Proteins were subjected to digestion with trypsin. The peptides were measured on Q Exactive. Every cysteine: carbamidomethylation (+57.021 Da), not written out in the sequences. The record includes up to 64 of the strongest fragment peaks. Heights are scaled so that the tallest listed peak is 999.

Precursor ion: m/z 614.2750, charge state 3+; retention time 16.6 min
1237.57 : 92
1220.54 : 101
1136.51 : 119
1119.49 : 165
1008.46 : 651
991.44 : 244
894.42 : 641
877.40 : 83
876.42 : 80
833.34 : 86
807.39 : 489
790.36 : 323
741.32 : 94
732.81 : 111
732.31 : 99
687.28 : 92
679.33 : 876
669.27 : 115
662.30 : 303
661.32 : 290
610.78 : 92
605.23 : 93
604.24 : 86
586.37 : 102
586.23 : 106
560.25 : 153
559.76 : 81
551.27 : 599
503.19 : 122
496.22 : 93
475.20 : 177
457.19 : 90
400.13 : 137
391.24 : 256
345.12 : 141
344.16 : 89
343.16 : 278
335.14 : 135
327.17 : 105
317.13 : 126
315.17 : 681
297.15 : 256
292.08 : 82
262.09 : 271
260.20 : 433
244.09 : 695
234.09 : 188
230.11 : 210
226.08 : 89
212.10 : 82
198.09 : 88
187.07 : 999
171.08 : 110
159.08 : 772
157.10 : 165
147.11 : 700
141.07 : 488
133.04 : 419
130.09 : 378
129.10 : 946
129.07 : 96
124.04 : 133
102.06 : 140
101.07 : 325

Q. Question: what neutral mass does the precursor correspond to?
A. The m/z less the proton mass (1.00728), all multiplied by 3, is 1839.803 Da.

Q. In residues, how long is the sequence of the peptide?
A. 16 amino acid residues.

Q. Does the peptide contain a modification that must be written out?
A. No, none.

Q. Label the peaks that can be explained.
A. 147.11 (y1 +K), 260.20 (y2 +L), 391.24 (y3 +M), 551.27 (y4 +C), 679.33 (y5 +Q), 807.39 (y6 +Q), 894.42 (y7 +S), 1008.46 (y8 +N), 1136.51 (y9 +Q), 1237.57 (y10 +T), 187.07 (b2 +GE), 244.09 (b3 +G), 343.16 (b4 +V), 503.19 (b5 +C), 604.24 (b6 +T), 833.34 (b8 +TQ), 129.10 (y1-H2O), 130.09 (y1-NH3), 662.30 (y5-NH3), 790.36 (y6-NH3), 877.40 (y7-NH3), 991.44 (y8-NH3), 1119.49 (y9-NH3), 559.76 (y9-H2O++), 560.25 (y9-NH3++), 1220.54 (y10-NH3), 610.78 (y10-NH3++), 741.32 (y12-NH3++), 226.08 (b3-H2O), 586.23 (b6-H2O), 687.28 (b7-H2O), 159.08 (a2), 315.17 (a4), 475.20 (a5), 157.10 (int GV), 212.10 (int TQ-H2O), 230.11 (int TQ), 234.09 (int CT-CO), 262.09 (int CT), 292.08 (int CM), 317.13 (int GVC), 101.07 (immonium Q), 102.06 (immonium E), 133.04 (immonium C(cam))

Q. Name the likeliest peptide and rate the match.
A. GEGVCTTQNSQQCMLK
Probability: 99%
Close rivals: none in contention

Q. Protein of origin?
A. Acrosomal protein SP-10 (Acrv1, P50289), residues 201 to 216.

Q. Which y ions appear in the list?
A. y1, y2, y3, y4, y5, y6, y7, y8, y9 and y10.

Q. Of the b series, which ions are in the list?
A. b2, b3, b4, b5, b6 and b8.

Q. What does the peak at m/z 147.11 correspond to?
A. m/z 147.11 = y1; the last residue (K), charge 1+.